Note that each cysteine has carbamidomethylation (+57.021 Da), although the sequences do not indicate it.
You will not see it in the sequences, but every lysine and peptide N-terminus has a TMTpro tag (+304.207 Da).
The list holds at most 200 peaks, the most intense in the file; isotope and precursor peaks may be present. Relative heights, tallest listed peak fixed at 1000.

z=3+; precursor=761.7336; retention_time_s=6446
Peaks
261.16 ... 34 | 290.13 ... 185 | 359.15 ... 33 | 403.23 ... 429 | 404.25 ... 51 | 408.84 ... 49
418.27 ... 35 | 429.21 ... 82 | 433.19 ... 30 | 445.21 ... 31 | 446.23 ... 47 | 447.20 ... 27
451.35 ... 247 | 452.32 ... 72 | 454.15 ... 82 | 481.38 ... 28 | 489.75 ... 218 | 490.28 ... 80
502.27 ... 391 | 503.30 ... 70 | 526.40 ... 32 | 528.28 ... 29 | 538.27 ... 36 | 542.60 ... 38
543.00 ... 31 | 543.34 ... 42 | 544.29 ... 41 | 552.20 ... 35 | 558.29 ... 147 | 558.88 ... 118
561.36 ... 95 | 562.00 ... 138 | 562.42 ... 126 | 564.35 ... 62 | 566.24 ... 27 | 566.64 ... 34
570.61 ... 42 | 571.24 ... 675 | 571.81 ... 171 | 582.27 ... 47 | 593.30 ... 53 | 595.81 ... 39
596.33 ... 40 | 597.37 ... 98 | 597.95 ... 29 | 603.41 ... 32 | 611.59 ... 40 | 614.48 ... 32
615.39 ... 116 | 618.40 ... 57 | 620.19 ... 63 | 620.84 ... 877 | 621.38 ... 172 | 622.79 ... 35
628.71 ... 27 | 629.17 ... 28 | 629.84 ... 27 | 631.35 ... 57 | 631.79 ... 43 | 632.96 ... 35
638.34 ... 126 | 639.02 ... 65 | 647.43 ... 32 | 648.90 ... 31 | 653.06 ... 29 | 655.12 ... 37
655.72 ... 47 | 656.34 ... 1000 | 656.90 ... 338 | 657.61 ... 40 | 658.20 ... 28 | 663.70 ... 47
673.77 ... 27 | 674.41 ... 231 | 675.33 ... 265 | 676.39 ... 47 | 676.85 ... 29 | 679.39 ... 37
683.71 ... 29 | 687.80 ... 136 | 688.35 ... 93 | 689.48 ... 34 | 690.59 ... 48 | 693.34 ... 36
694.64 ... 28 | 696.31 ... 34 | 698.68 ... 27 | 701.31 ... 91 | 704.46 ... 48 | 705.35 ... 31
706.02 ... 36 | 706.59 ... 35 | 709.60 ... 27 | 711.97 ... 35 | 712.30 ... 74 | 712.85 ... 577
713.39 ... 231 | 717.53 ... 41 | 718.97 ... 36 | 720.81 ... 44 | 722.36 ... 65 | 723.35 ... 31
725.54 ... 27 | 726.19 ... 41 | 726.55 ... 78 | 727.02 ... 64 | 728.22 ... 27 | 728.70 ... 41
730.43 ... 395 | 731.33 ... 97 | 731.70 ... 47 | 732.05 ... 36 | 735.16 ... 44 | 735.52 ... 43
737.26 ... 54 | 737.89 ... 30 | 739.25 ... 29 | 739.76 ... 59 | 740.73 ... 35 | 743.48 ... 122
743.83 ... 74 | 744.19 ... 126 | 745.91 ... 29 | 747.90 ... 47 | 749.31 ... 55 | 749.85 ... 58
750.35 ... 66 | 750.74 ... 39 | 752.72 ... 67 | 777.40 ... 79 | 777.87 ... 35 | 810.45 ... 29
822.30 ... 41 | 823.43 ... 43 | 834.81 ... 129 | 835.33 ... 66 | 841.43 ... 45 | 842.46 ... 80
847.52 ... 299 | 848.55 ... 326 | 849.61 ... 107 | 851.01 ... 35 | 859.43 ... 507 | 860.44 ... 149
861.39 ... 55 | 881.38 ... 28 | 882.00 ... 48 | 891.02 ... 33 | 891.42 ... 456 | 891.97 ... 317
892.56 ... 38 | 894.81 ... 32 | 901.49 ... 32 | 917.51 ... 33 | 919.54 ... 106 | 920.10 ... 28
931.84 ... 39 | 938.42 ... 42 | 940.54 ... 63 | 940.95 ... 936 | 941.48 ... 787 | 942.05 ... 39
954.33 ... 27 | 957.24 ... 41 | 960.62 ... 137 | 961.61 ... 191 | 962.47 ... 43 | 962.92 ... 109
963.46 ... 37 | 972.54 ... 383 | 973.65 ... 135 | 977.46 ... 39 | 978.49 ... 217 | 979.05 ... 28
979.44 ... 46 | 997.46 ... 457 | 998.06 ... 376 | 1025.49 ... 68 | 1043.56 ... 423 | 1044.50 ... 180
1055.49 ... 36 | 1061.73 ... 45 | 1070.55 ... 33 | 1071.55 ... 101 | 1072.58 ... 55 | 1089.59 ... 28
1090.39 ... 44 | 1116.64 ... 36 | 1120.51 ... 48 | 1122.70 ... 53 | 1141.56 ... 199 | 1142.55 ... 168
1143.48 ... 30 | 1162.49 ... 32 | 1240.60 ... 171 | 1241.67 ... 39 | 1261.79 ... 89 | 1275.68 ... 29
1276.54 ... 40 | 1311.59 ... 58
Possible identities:
1) ALECEAYVAIEDIVIDR [99%]
Formula: C94[13C]7H164N22[15N]2O33S
Calculated mass: 2282.1789 Da
Bond coverage: 11 of 16
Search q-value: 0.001
Taxon: Streptomyces formicae
Precursor neutral mass: 2282.179 Da
Peak identities: y(2) = 290.13, y(3) = 403.23, y(4) = 502.27, y(5) = 615.39, y(6) = 730.43, y(7) = 859.43, y(8) = 972.54, y(9) = 1043.56, y(10)(2+) = 571.81, b(3) = 618.40, b(6) = 978.49, b(7) = 1141.56, b(8) = 1240.60, b(8)(2+) = 620.84, b(9)(2+) = 656.34, b(10)(2+) = 712.85, b(12)(2+) = 834.81, b(13)(2+) = 891.42, b(14)(2+) = 940.95, b(15)(2+) = 997.46, y(5)-H2O = 597.37, y(3) 13C = 404.25, y(4) 13C = 503.30, y(6) 13C = 731.33, y(7) 13C = 860.44, y(8) 13C = 973.65, y(9) 13C = 1044.50, b(8) 13C = 1241.67

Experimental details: In terms of species, the sample is from Streptomyces formicae. The study examines how the formicamycin biosynthetic gene cluster in Streptomyces formicae is regulated by its pathway-specific regulators, including the redox-sensitive MarR-family repressor ForJ. Whole-cell proteomics compared wild type with a forJ deletion mutant grown on solid medium, using TMT16plex multiplexing with high-pH reversed-phase fractionation. Conditions of this sample: material: whole-cell biomass; medium: SFM agar; time: 5 days growth. Proteins were subjected to digestion with trypsin. These are CID spectra acquired on Orbitrap Eclipse. Fragments were measured at unit resolution, so match them within 0.5 m/z.